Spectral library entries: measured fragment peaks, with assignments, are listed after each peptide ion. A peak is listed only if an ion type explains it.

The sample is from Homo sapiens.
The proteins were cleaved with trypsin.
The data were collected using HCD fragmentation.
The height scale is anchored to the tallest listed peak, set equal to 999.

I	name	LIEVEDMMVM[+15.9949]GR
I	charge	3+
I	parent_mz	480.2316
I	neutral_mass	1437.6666
478.245 : 999 (y4+)
414.247 : 882 (y4-CH4SO+)
545.288 : 573 (y5-CH4SO+)
379.177 : 552 (y3+)
609.286 : 508 (y5+)
199.181 : 507 (a2+)
315.178 : 391 (y3-CH4SO+)
227.176 : 282 (b2+)
356.219 : 278 (b3+)
201.124 : 245 (internal-EV-CO)
232.141 : 196 (y2+)
699.359 : 187 (b6+)
245.077 : 151 (internal-ED)
473.188 : 140 (internal-EVED)
676.328 : 123 (y6-CH4SO+)
229.119 : 113 (internal-EV)
791.355 : 108 (y7-CH4SO+)
211.108 : 105 (internal-EV-H2O)
243.134 : 103 (internal-IE)
455.285 : 99 (b4+)
740.325 : 93 (y6+)
920.399 : 91 (y8-CH4SO+)
175.119 : 91 (y1+)
239.626 : 79 (y4++)
344.146 : 79 (internal-VED)
855.351 : 76 (y7+)
340.151 : 61 (internal-EVE-H2O)
376.119 : 55 (internal-EDM)
342.204 : 54 (internal-IEV)
984.395 : 54 (y8+)
358.162 : 53 (internal-EVE)
158.091 : 46 (y1-NH3+)
305.147 : 46 (y5++)
227.067 : 46 (internal-ED-H2O)
471.249 : 46 (internal-IEVE)
427.294 : 45 (a4+)
358.108 : 44 (internal-EDM-H2O)
830.401 : 44 (b7+)
215.116 : 41 (y2-NH3+)
247.075 : 36 (internal-DM)
215.140 : 31 (internal-IE-CO)
231.116 : 31 (y4-NH3++)
219.080 : 29 (internal-DM-CO)
//
Probability: 99%

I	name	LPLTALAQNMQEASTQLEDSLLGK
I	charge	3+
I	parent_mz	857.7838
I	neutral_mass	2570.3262
922.537 : 999 (b9+)
874.491 : 880 (y8+)
761.406 : 699 (y7+)
204.134 : 688 (y2+)
1190.628 : 637 (y11+)
496.313 : 634 (b5+)
609.398 : 511 (b6+)
317.218 : 466 (y3+)
517.334 : 448 (y5+)
1261.661 : 426 (y12+)
258.108 : 426 (internal-QE)
1053.579 : 417 (b10+)
1103.591 : 392 (y10+)
680.434 : 383 (b7+)
632.363 : 370 (y6+)
1002.550 : 298 (y9+)
211.144 : 290 (b2+)
1390.701 : 276 (y13+)
985.522 : 265 (y9-NH3+)
567.349 : 241 (internal-PLTALA)
230.113 : 222 (internal-TQ)
383.229 : 198 (internal-PLTA)
294.181 : 185 (internal-PLT-H2O)
183.149 : 179 (a2+)
312.191 : 172 (internal-PLT)
581.401 : 166 (a6+)
329.147 : 163 (internal-QEA)
1181.629 : 160 (b11+)
445.190 : 157 (internal-LEDS)
905.512 : 152 (b9-NH3+)
430.302 : 149 (y4+)
260.106 : 146 (internal-MQ)
478.303 : 145 (b5-H2O+)
186.123 : 138 (y2-H2O+)
468.317 : 137 (a5+)
1501.730 : 132 (y14-NH3+)
240.098 : 129 (internal-QE-H2O)
425.278 : 126 (b4+)
374.148 : 119 (internal-QNM)
//
Probability: 95%

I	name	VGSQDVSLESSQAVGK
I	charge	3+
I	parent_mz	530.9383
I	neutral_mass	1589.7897
676.363 : 999 (y7+)
805.404 : 612 (y8+)
204.135 : 524 (y2+)
102.055 : 359 (immonium E)
655.307 : 341 (b7-H2O+)
589.330 : 329 (y6+)
487.215 : 312 (b5+)
787.396 : 300 (y8-H2O+)
374.239 : 277 (y4+)
129.102 : 275 (a2+)
173.129 : 239 (internal-SL-CO)
502.300 : 172 (y5+)
303.203 : 169 (y3+)
147.113 : 167 (y1+)
673.317 : 163 (b7+)
586.286 : 146 (b6+)
243.134 : 133 (internal-LE)
130.087 : 84 (y1-NH3+)
201.124 : 82 (internal-SL)
918.488 : 80 (y9+)
157.097 : 78 (b2+)
388.147 : 76 (internal-GSQD)
469.208 : 75 (b5-H2O+)
186.124 : 74 (y2-H2O+)
786.404 : 70 (b8+)
568.274 : 65 (b6-H2O+)
101.071 : 60 (immonium Q)
331.126 : 58 (internal-SQD)
216.099 : 55 (internal-SQ)
768.388 : 54 (b8-H2O+)
900.484 : 52 (y9-H2O+)
372.189 : 51 (b4+)
1005.518 : 50 (y10+)
//
Probability: 99%

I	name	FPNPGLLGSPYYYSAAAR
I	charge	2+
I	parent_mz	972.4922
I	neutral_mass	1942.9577
793.403 : 999 (y15++)
1061.500 : 988 (y9+)
1205.563 : 933 (y11+)
1318.637 : 593 (y12+)
245.129 : 456 (b2+)
1585.783 : 435 (y15+)
359.172 : 416 (b3+)
212.104 : 388 (internal-PN)
963.970 : 350 (p-NH3++)
120.081 : 328 (immonium F)
155.082 : 287 (internal-PG)
739.418 : 265 (b7+)
1148.538 : 260 (y10+)
217.134 : 241 (a2+)
268.167 : 237 (internal-PGL)
626.329 : 154 (b6+)
381.250 : 143 (internal-PGLL)
175.119 : 124 (y1+)
784.395 : 110 (y15-H2O++)
136.076 : 101 (immonium Y)
171.113 : 98 (internal-GL)
1488.771 : 91 (y14+)
638.333 : 91 (y6+)
963.496 : 88 (p-H2O++)
269.123 : 70 (internal-NPG)
//
Probability: 99%